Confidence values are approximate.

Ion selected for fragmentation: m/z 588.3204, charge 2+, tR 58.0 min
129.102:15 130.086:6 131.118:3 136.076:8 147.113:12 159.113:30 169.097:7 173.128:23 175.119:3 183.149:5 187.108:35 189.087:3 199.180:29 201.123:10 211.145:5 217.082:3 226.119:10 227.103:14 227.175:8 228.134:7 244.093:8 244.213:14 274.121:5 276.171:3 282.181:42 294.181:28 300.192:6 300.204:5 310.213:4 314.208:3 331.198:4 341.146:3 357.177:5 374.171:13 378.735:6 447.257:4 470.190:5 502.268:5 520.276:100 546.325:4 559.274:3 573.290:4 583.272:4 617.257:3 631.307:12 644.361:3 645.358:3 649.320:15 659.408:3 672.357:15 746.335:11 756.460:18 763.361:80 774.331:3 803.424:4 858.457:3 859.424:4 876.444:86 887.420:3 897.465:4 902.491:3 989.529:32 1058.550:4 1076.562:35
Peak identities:
* 147.113 = y1
* 294.181 = y2
* 520.276 = y4
* 649.320 = y5
* 763.361 = y6
* 876.444 = y7
* 989.529 = y8
* 1076.562 = y9
* 187.108 = b2
* 300.192 = b3
* 129.102 = y1-18
* 130.086 = y1-17
* 276.171 = y2-18
* 502.268 = y4-18
* 631.307 = y5-18
* 746.335 = y6-17
* 859.424 = y7-17
* 1058.550 = y9-18
* 169.097 = b2-18
* 282.181 = b3-18
* 159.113 = a2
* 173.128 = SI-28 internal
* 199.180 = II-28 internal
* 201.123 = SI internal
* 227.103 = EP internal
* 227.175 = II internal
* 228.134 = IN internal
* 244.093 = NE internal
* 314.208 = SII internal
* 341.146 = NEP internal
* 357.177 = INE internal
* 374.171 = PEF internal
* 470.190 = NEPE internal
Sequences that fit: {"VSIINEPEFK": 0.99}
Modifications: none; Elemental formula: C54H86N12O17; Error: +2.4 ppm; Share of listed intensity explained: 81%; Backbone bonds with an ion: 8 of 9; Organism: Entamoeba histolytica; Observed mass: 1174.626 Da; Residues the ladder does not order: P7-E8

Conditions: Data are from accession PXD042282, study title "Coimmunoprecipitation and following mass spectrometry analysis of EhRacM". Species: Entamoeba histolytica HM-1:IMSS. The study asks which proteins bind the Rho small GTPase EhRacM, a negative regulator of macropinocytosis in Entamoeba histolytica. HA-tagged EhRacM and an empty HA vector (mock) were expressed in trophozoites, crosslinked, and immunoprecipitated with anti-HA. Three independent co-IP pairs were analysed by shotgun proteomics. Sample conditions: strain: HM-1:IMSS; material: trophozoites; genotype: empty vector (pEhEx-HA mock); treatment: DSP crosslinking; medium: BIS medium; extract: anti-HA co-immunoprecipitation eluate. Digestion protease: trypsin. Data acquired on Orbitrap Fusion Lumos.